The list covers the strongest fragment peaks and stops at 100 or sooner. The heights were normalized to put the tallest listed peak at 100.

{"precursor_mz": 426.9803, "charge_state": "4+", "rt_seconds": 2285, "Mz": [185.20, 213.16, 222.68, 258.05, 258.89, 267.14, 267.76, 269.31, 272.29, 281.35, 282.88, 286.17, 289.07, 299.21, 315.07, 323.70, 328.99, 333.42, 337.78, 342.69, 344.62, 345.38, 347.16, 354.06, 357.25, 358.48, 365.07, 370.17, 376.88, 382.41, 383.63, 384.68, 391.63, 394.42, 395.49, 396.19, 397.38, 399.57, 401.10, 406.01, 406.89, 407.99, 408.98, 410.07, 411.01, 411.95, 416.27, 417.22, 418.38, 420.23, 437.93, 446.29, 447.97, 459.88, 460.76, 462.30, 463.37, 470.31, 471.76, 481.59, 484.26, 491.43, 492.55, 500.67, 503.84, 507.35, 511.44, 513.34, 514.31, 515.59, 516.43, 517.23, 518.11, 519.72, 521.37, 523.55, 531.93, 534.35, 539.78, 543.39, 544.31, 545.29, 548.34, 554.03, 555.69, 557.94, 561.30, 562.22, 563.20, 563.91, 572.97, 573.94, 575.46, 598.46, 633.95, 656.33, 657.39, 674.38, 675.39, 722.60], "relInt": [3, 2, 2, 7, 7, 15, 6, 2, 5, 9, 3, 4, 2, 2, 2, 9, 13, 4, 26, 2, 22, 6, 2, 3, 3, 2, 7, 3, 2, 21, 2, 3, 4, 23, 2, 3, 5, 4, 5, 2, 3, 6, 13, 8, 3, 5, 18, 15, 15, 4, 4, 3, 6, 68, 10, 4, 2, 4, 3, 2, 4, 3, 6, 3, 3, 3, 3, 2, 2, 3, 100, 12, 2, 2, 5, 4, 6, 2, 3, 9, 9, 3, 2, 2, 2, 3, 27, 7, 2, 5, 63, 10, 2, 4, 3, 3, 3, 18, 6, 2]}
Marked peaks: 267.14: y2-NH3, 281.35: b5++, 337.78: b6++, 344.62: y9+++, 382.41: y10+++, 394.42: b7++, 416.27: y7++, 459.88: y8++, 462.30: b4, 516.43: y9++, 543.39: b5-H2O, 561.30: b5, 562.22: b5 M+1, 572.97: y10++, 674.38: b6, 675.39: b6 M+1
Best candidate: QHVPVLISEDM[Oxidation]VGHK (probable)
Molecular formula: C74H121N21O23S | Monoisotopic mass: 1703.8665 Da | Intensity explained: 55% | Bonds covered: 5 of 14 | Stretches of unproven order: Q1-P4, E9-K15

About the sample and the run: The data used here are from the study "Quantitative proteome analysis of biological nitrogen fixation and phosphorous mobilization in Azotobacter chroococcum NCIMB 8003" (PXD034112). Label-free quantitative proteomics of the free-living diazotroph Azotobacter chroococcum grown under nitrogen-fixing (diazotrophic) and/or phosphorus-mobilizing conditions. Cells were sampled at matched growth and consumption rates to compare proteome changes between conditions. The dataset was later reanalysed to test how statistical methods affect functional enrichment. Sample conditions: organism: Azotobacter chroococcum; strain: NCIMB 8003; material: cells. Digestion: trypsin. Mass spectrometer: Orbitrap Fusion. Fragmentation method: CID. Fragment m/z values are accurate only to about 0.5.